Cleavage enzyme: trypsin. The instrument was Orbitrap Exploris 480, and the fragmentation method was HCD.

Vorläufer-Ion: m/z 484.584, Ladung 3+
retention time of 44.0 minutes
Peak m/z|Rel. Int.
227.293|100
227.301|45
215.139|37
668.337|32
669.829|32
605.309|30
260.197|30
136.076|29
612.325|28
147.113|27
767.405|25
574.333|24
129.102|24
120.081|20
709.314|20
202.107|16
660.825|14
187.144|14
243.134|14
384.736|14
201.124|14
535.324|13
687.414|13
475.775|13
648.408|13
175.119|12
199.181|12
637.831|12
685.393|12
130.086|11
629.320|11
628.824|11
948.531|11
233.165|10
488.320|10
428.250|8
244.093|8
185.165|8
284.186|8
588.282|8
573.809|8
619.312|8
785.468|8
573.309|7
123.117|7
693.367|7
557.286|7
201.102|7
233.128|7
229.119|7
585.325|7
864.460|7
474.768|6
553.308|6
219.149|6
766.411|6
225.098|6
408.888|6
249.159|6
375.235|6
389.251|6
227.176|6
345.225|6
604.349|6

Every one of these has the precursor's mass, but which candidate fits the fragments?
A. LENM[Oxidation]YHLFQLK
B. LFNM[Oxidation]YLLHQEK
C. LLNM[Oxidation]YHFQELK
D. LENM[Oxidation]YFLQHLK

A
How many b and y ions does each candidate match? 10 for A, 2 for B, 4 for C and 8 for D.

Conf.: very strong
Assigned peaks: 120.081 -> F immonium | 129.102 -> y1-H2O | 130.086 -> y1-NH3 | 136.076 -> Y immonium | 147.113 -> y1 | 215.139 -> a2 | 243.134 -> b2 | 260.197 -> y2 | 474.768 -> y7++ | 535.324 -> y4 | 573.309 -> y9-CH4SO++ | 573.809 -> y9-CH4SO++ isotope | 605.309 -> y9++ | 637.831 -> y10-CH4SO++ | 648.408 -> y5 | 660.825 -> y10-H2O++ | 669.829 -> y10++ | 785.468 -> y6 | 948.531 -> y7
Apparently also in the isolation window: REAPVDVLTQIGR [z=3] - 175.119 -> y1 | 345.225 -> y3 | 553.308 -> b5 | 574.333 -> y5 | 668.337 -> b6 | 687.414 -> y6 | 767.405 -> b7